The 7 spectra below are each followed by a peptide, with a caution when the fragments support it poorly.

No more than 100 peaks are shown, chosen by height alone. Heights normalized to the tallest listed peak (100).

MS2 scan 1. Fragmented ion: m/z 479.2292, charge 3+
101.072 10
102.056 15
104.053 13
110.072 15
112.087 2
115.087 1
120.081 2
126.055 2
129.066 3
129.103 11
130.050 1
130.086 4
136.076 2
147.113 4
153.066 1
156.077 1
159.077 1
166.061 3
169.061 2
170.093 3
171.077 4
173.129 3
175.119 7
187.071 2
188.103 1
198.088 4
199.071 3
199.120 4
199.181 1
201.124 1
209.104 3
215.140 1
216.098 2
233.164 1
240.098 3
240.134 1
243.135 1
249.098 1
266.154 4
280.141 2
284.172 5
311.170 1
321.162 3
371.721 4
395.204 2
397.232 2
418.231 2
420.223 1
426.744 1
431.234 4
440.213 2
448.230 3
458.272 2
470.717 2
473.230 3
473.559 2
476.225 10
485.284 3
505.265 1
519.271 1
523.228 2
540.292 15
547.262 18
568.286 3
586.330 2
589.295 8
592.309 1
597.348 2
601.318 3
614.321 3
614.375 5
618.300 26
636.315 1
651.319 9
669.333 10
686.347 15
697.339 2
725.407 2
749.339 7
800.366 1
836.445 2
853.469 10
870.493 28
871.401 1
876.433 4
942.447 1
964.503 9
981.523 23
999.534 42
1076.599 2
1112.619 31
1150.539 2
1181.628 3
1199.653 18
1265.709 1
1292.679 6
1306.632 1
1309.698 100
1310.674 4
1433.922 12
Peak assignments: 147.113 -> y1 | 284.172 -> y2 | 540.292 -> y5 | 669.333 -> y6 | 800.366 -> y7 | 871.401 -> y8 | 942.447 -> y9 | 1150.539 -> y11 | 1306.632 -> y13 | 187.071 -> b2 | 636.315 -> b7 | 129.103 -> y1-H2O | 130.086 -> y1-NH3 | 395.204 -> y3-NH3 | 651.319 -> y6-H2O | 169.061 -> b2-H2O | 476.225 -> b5-H2O | 547.262 -> b6-H2O | 618.300 -> b7-H2O | 749.339 -> b8-H2O | 102.056 -> a1 | 159.077 -> a2 | 473.230 -> p-H2O+++ | 280.141 -> AHA internal | 101.072 -> imm(Q) | 104.053 -> imm(M) | 110.072 -> imm(H)
Peptide candidates:
- EGVAHAAMEGAQHK (secure, 99%)
Precursor error: -1.1 ppm
Measured neutral mass: 1434.666 Da

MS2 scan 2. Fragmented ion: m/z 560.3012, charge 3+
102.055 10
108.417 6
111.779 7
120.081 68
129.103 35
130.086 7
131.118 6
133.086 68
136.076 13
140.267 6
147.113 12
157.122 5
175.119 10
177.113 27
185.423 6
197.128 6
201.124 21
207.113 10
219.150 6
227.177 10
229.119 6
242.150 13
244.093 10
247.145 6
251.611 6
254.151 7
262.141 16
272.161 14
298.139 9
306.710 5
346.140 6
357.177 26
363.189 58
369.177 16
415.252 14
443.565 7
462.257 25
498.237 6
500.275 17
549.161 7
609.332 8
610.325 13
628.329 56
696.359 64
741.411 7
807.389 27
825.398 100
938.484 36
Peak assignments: 147.113 -> y1 | 262.141 -> y2 | 363.189 -> y3 | 462.257 -> y4 | 609.332 -> y5 | 696.359 -> y6 | 825.398 -> y7 | 938.484 -> y8 | 242.150 -> b2 | 357.177 -> b3 | 628.329 -> b6 | 741.411 -> b7 | 129.103 -> y1-H2O | 130.086 -> y1-NH3 | 807.389 -> y7-H2O | 610.325 -> b6-H2O | 201.124 -> IS internal | 219.150 -> FV-CO internal | 227.177 -> LI internal | 229.119 -> DI internal | 244.093 -> QD internal | 247.145 -> FV internal | 254.151 -> ISA-H2O internal | 272.161 -> ISA internal | 102.055 -> imm(E) | 120.081 -> imm(F)
Peptide candidates:
- LQDISALIESFVTDK (secure, 99%)
Precursor error: -0.4 ppm
Measured neutral mass: 1677.882 Da

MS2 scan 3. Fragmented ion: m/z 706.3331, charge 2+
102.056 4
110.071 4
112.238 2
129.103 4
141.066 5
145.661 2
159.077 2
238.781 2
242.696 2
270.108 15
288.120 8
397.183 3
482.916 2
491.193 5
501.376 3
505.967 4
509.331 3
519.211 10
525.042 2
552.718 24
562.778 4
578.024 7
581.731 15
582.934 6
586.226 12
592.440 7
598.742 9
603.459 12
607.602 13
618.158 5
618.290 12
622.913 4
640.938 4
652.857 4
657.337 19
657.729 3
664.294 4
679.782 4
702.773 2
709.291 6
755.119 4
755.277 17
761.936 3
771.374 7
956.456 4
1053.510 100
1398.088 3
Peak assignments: 657.337 -> y6 | 771.374 -> y7 | 956.456 -> y9 | 1053.510 -> y10 | 562.778 -> y11++ | 159.077 -> b2 | 288.120 -> b3 | 618.290 -> y12-H2O++ | 141.066 -> b2-H2O | 270.108 -> b3-H2O | 397.183 -> PGQN internal | 102.056 -> imm(E)
Peptide candidates:
- GTEAPGQNPAENAR (probable, 90%)
Precursor error: +2.0 ppm
Measured neutral mass: 1410.652 Da

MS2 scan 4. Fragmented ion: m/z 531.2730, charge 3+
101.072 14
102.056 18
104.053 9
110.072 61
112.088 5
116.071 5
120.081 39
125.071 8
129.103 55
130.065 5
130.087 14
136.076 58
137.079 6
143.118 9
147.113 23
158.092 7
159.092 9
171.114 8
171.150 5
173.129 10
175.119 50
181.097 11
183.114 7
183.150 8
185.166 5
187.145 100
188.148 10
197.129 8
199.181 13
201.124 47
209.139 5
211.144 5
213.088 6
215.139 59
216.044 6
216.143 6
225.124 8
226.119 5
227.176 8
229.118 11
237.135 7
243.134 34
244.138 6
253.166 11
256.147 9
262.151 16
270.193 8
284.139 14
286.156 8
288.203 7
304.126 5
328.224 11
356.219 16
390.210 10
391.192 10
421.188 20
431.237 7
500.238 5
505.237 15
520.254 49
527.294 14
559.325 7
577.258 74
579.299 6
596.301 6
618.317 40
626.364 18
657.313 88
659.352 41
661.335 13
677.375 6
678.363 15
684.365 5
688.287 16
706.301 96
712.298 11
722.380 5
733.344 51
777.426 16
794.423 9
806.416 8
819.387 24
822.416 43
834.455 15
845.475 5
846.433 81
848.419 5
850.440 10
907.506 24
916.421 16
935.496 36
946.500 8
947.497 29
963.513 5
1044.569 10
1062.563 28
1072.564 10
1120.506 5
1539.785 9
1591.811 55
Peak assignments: 175.119 -> y1 | 421.188 -> y3 | 520.254 -> y4 | 657.313 -> y5 | 270.193 -> b2 | 659.352 -> b5 | 822.416 -> b6 | 935.496 -> b7 | 1072.564 -> b8 | 158.092 -> y1-NH3 | 253.166 -> b2-NH3 | 794.423 -> a6 | 907.506 -> a7 | 1044.569 -> a8 | 1591.811 -> p | 102.056 -> imm(E) | 104.053 -> imm(M) | 110.072 -> imm(H) | 112.088 -> imm(R-NH3) | 136.076 -> imm(Y) | 137.079 -> imm(Y) iso1
Peptide candidates:
- LRPYEYIHVMDR (secure, 99%)
Precursor error: -0.3 ppm
Measured neutral mass: 1590.797 Da

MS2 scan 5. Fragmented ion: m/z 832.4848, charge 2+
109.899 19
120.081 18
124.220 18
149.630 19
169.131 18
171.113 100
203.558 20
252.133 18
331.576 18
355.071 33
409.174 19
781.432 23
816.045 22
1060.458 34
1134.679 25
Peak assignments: 171.113 -> b2
Peptide candidates:
- AVTYLEKLLASEAKK (uncertain, 60%)
Measured neutral mass: 1662.955 Da

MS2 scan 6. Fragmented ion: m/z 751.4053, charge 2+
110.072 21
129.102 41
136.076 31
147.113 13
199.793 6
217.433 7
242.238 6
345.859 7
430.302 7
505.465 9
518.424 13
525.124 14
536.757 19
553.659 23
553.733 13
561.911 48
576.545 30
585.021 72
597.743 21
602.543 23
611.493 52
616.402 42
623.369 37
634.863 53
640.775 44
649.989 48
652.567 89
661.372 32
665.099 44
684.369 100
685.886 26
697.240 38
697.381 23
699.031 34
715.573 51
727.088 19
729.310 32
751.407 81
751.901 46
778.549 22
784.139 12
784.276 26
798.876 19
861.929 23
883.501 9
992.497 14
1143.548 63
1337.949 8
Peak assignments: 147.113 -> y1 | 430.302 -> y4 | 883.501 -> y8 | 536.757 -> b9++ | 1143.548 -> b10 | 129.102 -> y1-H2O | 751.407 -> p++ | 110.072 -> imm(H) | 751.901 -> p++ iso1
Peptide candidates:
- KTM[Oxidation]EINTTHAIVK (probable, 90%)
Precursor error: -0.6 ppm
Measured neutral mass: 1500.796 Da

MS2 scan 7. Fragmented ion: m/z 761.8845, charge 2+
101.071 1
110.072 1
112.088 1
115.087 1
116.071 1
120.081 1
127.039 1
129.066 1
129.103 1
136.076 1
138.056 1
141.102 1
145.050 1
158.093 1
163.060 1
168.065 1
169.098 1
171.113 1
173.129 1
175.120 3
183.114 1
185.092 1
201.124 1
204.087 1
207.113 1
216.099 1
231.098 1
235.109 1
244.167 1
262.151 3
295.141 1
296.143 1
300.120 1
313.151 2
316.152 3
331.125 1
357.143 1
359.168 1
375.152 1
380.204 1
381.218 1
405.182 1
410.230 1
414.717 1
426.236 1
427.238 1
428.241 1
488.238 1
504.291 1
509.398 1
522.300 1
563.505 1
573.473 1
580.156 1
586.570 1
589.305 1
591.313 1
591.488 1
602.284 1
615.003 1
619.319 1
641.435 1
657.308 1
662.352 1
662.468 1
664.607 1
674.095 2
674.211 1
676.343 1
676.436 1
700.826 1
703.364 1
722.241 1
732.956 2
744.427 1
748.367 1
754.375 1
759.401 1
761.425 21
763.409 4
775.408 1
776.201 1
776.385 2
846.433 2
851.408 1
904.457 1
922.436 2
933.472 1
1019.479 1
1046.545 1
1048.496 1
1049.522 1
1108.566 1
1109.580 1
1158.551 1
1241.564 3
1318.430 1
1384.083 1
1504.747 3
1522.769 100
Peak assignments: 175.120 -> y1 | 262.151 -> y2 | 589.305 -> y6 | 676.343 -> y7 | 775.408 -> y8 | 904.457 -> y9 | 1019.479 -> y10 | 235.109 -> b2 | 504.291 -> b4 | 619.319 -> b5 | 748.367 -> b6 | 158.093 -> y1-NH3 | 359.168 -> y3-NH3 | 1158.551 -> y11-NH3 | 207.113 -> a2 | 1522.769 -> p | 112.088 -> imm(R-NH3) | 136.076 -> imm(Y)
Peptide candidates:
- AYLRDEVSGGVNSR (probable, 90%)
Precursor error: +0.6 ppm
Measured neutral mass: 1521.754 Da

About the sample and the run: Species of origin: Trypanosoma brucei. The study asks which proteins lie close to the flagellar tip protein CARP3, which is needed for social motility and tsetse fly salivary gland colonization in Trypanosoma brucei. Proteolytic enzyme: trypsin. MS used: Q Exactive. Fragment m/z values are singly charged equivalents where a charge could be assigned, and as recorded otherwise.